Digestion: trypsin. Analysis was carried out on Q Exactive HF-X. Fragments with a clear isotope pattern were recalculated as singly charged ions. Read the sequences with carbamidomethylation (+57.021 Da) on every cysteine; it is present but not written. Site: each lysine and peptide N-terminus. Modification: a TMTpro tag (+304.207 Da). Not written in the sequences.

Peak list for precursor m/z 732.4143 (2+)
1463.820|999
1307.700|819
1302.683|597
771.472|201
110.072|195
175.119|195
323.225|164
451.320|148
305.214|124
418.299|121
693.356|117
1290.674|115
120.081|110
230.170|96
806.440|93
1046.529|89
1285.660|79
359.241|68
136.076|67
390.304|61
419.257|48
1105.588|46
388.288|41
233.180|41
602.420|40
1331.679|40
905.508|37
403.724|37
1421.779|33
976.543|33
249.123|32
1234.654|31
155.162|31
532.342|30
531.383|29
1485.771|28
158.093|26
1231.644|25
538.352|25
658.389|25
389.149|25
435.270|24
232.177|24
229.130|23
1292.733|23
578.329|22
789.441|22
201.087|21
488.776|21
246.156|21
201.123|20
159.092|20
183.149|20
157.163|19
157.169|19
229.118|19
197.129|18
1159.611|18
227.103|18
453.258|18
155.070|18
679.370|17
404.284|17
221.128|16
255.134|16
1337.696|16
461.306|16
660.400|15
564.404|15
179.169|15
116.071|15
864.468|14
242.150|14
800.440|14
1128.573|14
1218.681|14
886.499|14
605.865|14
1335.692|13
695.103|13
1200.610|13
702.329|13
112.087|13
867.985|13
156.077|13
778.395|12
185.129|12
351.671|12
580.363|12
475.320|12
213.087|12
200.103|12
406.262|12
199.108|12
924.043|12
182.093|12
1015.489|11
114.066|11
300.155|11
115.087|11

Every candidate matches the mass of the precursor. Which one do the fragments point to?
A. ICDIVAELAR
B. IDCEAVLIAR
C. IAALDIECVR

The answer is A, ICDIVAELAR. The b and y ion matches total 15 for A, 9 for B and 3 for C.

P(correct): 0.99
Ion assignments:
1463.820: parent
771.472: y7
175.119: y1
305.214: cleaved tag
418.299: b1
693.356: b3
806.440: b4
1046.529: y9
359.241: y3
390.304: a1
1105.588: b7
905.508: b5
976.543: b6
158.093: y1-17
658.389: y6
229.130: y2-17
578.329: b2
246.156: y2
1218.681: b8
886.499: y8
112.087: imm R-17